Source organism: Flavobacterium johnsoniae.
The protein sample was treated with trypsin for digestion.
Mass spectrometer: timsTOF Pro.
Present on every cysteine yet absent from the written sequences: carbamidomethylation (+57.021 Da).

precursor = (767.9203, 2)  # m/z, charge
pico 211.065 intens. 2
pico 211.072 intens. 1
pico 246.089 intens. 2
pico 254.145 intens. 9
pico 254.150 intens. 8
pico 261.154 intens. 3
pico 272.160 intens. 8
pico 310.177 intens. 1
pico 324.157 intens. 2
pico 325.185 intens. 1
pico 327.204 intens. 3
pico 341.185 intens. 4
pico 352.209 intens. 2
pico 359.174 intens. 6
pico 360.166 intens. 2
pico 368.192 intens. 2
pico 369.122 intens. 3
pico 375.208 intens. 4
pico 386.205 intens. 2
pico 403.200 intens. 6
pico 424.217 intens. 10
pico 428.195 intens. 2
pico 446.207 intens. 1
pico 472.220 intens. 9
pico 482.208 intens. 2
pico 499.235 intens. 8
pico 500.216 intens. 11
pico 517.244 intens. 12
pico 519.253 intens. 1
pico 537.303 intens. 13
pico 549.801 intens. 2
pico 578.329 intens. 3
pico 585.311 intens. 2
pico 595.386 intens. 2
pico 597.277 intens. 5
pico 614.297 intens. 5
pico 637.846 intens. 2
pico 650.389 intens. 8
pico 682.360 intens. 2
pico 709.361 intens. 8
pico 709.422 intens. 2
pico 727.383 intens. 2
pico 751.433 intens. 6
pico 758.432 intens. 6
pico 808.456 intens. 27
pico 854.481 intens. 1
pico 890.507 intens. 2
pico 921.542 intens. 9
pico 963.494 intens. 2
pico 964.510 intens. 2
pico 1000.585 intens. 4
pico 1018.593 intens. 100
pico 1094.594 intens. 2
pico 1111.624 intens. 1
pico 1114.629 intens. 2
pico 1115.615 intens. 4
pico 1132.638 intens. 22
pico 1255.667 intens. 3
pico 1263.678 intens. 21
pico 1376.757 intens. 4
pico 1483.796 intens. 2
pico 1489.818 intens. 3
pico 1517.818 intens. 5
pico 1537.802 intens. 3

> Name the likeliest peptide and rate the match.
  ASIMNPLGTILYGGK, 0.99

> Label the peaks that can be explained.
* 246.09 = internal-MN
* 254.15 = b_3-H2O
* 261.15 = y_3
* 272.16 = b_3
* 325.19 = internal-NPL
* 359.17 = internal-IMN
* 375.21 = a_4
* 403.20 = b_4
* 424.22 = y_4
* 446.21 = internal-SIMN
* 499.24 = b_5-H2O
* 500.22 = b_5-NH3
* 517.24 = b_5
* 537.30 = y_5
* 597.28 = b_6-NH3
* 614.30 = b_6
* 650.39 = y_6
* 727.38 = b_7
* 751.43 = y_7
* 808.46 = y_8
* 921.54 = y_9
* 1000.59 = y_10-H2O
* 1018.59 = y_10
* 1094.59 = b_11-NH3
* 1111.62 = b_11
* 1114.63 = y_11-H2O
* 1115.62 = y_11-NH3
* 1132.64 = y_11
* 1263.68 = y_12
* 1376.76 = y_13